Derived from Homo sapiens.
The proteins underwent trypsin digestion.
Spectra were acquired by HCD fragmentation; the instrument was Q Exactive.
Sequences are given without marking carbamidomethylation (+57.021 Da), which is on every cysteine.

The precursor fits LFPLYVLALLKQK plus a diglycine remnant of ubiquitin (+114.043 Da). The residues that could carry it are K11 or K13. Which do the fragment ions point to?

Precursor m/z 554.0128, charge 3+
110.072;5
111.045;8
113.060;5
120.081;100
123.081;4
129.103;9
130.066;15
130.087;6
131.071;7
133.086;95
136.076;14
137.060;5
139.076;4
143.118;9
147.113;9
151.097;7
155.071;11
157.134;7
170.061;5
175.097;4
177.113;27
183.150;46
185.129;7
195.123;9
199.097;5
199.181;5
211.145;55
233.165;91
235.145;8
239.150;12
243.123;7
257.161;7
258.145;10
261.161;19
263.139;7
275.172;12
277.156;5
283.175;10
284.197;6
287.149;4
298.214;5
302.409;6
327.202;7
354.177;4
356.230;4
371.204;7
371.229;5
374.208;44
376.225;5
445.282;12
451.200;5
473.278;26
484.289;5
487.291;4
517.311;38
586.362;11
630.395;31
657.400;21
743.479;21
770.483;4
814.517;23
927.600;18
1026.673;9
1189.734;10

The modified site is K11, giving LFPLYVLALLK(gg)QK. Judged by y(1)+ at 147.113 and y(2)+ at 275.172, the fit is to K11 and not to K13.

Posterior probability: 99%
Explained peaks:
m/z 120.08: immonium F
m/z 129.10: y(1)-H2O+
m/z 130.09: y(1)-NH3+
m/z 136.08: immonium Y
m/z 147.11: y(1)+
m/z 157.13: int. LA-CO
m/z 183.15: int. PL-CO
m/z 185.13: int. LA
m/z 211.15: int. PL
m/z 233.17: a(2)+
m/z 235.15: int. YV-CO
m/z 257.16: y(2)-H2O+
m/z 258.15: y(2)-NH3+
m/z 261.16: b(2)+
m/z 263.14: int. YV
m/z 275.17: y(2)+
m/z 277.16: int. LY
m/z 284.20: int. VLA
m/z 298.21: int. LAL
m/z 356.23: int. LK(gg)
m/z 371.20: int. K(gg)Q
m/z 374.21: int. PLY
m/z 376.23: int. LYV
m/z 473.28: int. PLYV
m/z 484.29: int. LK(gg)Q
m/z 517.31: y(3)+
m/z 586.36: int. PLYVL
m/z 630.40: y(4)+
m/z 657.40: int. PLYVLA
m/z 743.48: y(5)+
m/z 814.52: y(6)+
m/z 927.60: y(7)+
m/z 1026.67: y(8)+
m/z 1189.73: y(9)+